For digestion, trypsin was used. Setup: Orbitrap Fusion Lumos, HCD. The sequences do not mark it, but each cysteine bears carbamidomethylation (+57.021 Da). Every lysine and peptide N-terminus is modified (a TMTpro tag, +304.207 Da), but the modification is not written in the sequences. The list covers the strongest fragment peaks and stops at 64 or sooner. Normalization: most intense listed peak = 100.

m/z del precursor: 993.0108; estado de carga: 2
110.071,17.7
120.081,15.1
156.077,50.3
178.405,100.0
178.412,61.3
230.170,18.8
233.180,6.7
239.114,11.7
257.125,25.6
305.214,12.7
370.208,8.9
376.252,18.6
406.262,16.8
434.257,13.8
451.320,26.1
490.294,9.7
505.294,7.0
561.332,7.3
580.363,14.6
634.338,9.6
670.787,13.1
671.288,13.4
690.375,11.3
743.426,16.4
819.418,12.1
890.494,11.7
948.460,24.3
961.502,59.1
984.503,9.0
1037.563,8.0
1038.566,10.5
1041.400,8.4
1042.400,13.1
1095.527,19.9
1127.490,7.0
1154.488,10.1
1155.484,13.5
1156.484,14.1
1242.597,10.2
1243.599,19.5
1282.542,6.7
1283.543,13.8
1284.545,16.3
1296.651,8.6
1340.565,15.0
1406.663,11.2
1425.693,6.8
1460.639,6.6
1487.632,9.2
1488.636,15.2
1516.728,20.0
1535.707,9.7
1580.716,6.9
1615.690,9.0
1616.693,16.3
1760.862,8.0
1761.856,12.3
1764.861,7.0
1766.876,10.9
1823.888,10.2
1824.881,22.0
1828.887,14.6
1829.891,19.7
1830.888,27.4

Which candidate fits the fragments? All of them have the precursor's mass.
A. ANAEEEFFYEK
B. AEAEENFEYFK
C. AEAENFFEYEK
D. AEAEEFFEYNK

The answer is ANAEEEFFYEK, option A.

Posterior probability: 99%
Peak identities:
451.320	y1
580.363	y2
743.426	y3
890.494	y4
1037.563	y5
376.252	b1
490.294	b2
561.332	b3
690.375	b4
819.418	b5
948.460	b6
1095.527	b7
1242.597	b8
984.503	parent-NH3++
120.081	immonium F
305.214	whole tag